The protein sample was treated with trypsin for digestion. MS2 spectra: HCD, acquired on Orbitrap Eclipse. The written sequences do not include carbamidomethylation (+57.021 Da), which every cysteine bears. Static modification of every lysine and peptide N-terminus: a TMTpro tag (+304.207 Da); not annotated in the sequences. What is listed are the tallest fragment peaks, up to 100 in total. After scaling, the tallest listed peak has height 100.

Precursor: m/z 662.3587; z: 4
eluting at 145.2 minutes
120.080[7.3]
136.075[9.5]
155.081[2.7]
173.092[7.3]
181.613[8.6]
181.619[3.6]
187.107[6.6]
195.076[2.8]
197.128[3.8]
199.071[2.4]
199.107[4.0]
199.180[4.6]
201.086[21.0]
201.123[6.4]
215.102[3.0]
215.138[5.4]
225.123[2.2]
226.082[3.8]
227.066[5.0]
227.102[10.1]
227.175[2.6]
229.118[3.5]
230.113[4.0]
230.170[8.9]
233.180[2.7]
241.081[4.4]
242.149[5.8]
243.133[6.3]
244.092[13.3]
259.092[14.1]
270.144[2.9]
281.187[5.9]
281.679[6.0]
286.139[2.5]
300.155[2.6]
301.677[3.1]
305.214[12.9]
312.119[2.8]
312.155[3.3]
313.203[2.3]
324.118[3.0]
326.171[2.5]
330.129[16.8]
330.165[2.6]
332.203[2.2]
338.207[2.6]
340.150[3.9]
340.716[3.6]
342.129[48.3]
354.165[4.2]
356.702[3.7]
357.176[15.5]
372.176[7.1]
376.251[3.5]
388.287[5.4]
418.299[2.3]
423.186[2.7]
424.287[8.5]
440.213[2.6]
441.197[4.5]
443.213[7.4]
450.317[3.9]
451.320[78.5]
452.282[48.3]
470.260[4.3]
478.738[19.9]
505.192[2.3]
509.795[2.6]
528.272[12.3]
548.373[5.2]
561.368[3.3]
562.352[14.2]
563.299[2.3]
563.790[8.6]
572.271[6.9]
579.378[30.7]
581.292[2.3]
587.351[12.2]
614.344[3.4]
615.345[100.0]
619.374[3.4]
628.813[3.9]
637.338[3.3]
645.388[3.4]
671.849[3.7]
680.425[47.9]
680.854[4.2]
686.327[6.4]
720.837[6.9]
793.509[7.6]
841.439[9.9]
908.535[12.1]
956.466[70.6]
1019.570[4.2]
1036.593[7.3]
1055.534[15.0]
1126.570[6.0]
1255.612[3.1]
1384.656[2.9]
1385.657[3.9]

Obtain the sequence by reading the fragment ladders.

Neutral precursor mass: 2645.406 Da, from m/z 662.3587 at charge 4+.

The y-ion series, read from the C-terminus, with a start of 19.018 (water plus a proton):
y1 451.320: +432.302 = K(+304.21)
y2 579.378: +128.058 = Q
y3 680.425: +101.047 = T
y4 793.509: +113.084 = L/I
y5 908.535: +115.026 = D
y6 1036.593: +128.058 = Q
Last y ion to whole peptide (MH+): 1609.82 = an unread stretch

Stepping through the b ions from the N-terminus, beginning from a proton (1.007):
b1 452.282: +451.275 = F with the terminal +304.21
b2 615.345: +163.063 = Y
b4 841.439: +226.094 = a gap (could be E + P, in either order)
b5 956.466: +115.027 = D
b6 1055.534: +99.068 = V
b7 1126.570: +71.036 = A
b8 1255.612: +129.042 = E
b9 1384.656: +129.044 = E

Given the precursor mass, the b ion at 1384.656 and the y ion at 1036.593 break bonds that are 226.17 apart: perhaps L/I + L/I

The steps fix FY<226.094>DVAEE<226.17>QDLTQK, where a mass stands for residues that they leave open. Read L as L or I.

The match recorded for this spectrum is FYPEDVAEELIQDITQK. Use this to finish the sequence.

- PE: calculated 226.095, observed 226.094
- LI: calculated 226.168, observed 226.17
The peptide's calculated mass is 2645.409 Da.

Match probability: 99%
Fragment annotation:
m/z 120.080: immonium F
m/z 136.075: immonium Y
m/z 173.092: int AE-CO
m/z 187.107: int DV-CO
m/z 197.128: int IT-H2O
m/z 199.107: int PE-CO
m/z 199.180: int LI-CO
m/z 201.086: int AE
m/z 201.123: int DI-CO
m/z 215.102: int DV
m/z 215.138: int IT
m/z 225.123: int EL-H2O
m/z 227.102: int PE
m/z 227.175: int LI
m/z 229.118: int DI
m/z 230.113: int TQ
m/z 241.081: int EE-H2O
m/z 242.149: int IQ
m/z 243.133: int EL
m/z 244.092: int QD
m/z 259.092: int EE
m/z 281.679: y2-NH3(2+)
m/z 286.139: int DVA
m/z 300.155: int VAE
m/z 305.214: tag ion
m/z 312.119: int AEE-H2O
m/z 312.155: int DIT-H2O
m/z 324.118: int PED-H2O
m/z 330.129: int AEE
m/z 330.165: int DIT
m/z 332.203: y3-NH3(2+)
m/z 340.716: y3(2+)
m/z 342.129: int PED
m/z 354.165: int EEL-H2O
m/z 357.176: int IQD
m/z 372.176: int EEL
m/z 424.287: a1
m/z 441.197: int PEDV
m/z 443.213: int AEEL
m/z 451.320: y1
m/z 452.282: b1
m/z 470.260: int LIQD
m/z 505.192: int YPED
m/z 509.795: y6-H2O(2+)
m/z 561.368: y2-H2O
m/z 562.352: y2-NH3
m/z 579.378: y2
m/z 587.351: a2
m/z 615.345: b2
m/z 680.425: y3
m/z 793.509: y4
m/z 841.439: b4
m/z 908.535: y5
m/z 956.466: b5
m/z 1019.570: y6-NH3
m/z 1036.593: y6
m/z 1055.534: b6
m/z 1126.570: b7
m/z 1255.612: b8
m/z 1384.656: b9
m/z 1385.657: b9 M+1